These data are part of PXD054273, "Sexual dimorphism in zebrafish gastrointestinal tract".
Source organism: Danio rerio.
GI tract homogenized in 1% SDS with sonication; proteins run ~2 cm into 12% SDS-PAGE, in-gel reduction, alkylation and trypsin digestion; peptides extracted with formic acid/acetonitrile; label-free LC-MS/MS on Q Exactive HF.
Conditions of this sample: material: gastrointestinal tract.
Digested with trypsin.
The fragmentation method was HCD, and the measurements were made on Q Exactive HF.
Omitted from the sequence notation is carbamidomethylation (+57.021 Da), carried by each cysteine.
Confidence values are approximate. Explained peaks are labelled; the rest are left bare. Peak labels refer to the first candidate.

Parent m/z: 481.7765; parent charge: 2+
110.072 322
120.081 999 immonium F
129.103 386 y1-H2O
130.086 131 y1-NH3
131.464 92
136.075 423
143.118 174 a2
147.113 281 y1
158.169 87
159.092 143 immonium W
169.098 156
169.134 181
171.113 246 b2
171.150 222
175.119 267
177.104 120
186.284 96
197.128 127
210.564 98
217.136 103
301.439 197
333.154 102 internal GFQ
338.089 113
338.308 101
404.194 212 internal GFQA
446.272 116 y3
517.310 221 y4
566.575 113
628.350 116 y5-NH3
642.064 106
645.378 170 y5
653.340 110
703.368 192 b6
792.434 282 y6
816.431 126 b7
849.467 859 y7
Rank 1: LGFQAWLK
Certainty: high
PTMs: none
Calculated mass: 961.5385 Da
Precursor error: -0.1 ppm
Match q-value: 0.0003
Species: Danio rerio